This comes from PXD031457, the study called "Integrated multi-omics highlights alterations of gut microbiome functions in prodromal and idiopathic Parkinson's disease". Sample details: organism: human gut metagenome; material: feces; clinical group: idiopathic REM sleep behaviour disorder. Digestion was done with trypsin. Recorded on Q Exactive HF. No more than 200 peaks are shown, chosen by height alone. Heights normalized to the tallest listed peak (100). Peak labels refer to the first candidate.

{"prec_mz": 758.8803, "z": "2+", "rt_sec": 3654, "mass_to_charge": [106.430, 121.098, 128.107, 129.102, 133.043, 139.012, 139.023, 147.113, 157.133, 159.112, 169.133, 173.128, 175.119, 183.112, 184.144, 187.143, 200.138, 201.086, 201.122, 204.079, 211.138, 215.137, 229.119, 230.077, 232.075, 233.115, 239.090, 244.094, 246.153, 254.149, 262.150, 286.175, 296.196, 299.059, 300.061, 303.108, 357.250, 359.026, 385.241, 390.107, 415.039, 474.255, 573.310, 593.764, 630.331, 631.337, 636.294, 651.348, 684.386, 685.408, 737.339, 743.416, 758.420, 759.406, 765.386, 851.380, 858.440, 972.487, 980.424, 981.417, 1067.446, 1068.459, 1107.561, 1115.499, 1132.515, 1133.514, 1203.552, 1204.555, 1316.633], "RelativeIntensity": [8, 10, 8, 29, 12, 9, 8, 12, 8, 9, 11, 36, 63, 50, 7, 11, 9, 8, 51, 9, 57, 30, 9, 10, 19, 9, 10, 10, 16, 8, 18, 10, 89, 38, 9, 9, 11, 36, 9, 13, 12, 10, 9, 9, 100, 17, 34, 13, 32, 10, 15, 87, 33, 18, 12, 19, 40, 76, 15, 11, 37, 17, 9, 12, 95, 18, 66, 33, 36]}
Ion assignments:
y1 +R	175.119
y2 +A	246.153
y5 +NNV	573.310
y6 +G	630.331
y7 +L	743.416
y8 +D	858.440
y9 +N	972.487
y10 +C[Carbamidomethyl]	1132.515
y11 +A	1203.552
y12 +L	1316.633
b2 +VT	201.122
b4 +LA	385.241
y10-NH3	1115.499
y11-NH3 2+	593.764
b2-H2O	183.112
b3-H2O	296.196
a2	173.128
a4	357.250
int TL-CO	187.143
int AC[Carbamidomethyl]-CO	204.079
int TL	215.137
int DL	229.119
int ND	230.077
int AC[Carbamidomethyl]	232.075
int TLA	286.175
int C[Carbamidomethyl]ND	390.107
C(cam) immonium	133.043
y6 isotope	631.337
y10 isotope	1133.514
y11 isotope	1204.555
Best candidate: VTLAC[Carbamidomethyl]NDLGNNVAR
Assignment confidence: 99%
Competing matches: none in contention
Chemical formula: C61H105N21O22S | Theoretical neutral mass: 1515.7464 Da | Bonds covered: 10 of 13 | Observed mass: 1515.746 Da